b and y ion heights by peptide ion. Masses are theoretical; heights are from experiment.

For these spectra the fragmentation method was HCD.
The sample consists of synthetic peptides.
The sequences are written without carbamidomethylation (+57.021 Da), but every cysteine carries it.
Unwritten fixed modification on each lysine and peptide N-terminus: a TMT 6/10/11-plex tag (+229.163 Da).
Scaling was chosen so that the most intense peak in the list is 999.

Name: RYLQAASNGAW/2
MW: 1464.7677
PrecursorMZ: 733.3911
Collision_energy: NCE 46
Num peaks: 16
205.097 999 y1
276.134 180 y2
386.271 516 b1
431.261 684 b5²⁺
466.779 539 b6²⁺
510.295 281 b7²⁺
549.335 90 b2
567.317 269 b8²⁺
595.828 79 b9²⁺
662.419 292 b3
790.477 224 b4
861.514 146 b5
932.552 56 b6
1019.584 56 b7
1133.626 45 b8
1190.648 22 b9

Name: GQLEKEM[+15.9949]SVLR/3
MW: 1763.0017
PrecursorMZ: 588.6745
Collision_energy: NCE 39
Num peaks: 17
175.119 999 y1
287.192 96 b1
288.203 68 y2
387.271 205 y3
415.250 233 b2
474.303 150 y4
507.821 329 b5²⁺
528.334 150 b3
554.323 41 y7²⁺
572.342 602 b6²⁺
645.860 68 b7²⁺
657.377 917 b4
675.387 68 y9²⁺
689.376 164 b8²⁺
738.910 96 b9²⁺
739.416 68 y10²⁺
795.452 68 b10²⁺

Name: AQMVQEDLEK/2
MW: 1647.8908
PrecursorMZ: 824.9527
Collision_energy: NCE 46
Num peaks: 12
301.207 669 b1
376.276 240 y1
429.266 999 b2
505.318 80 y2
560.306 440 b3
618.402 110 y3
659.375 140 b4
733.429 40 y4
787.433 60 b5
862.472 30 y5
916.476 20 b6
1031.503 70 b7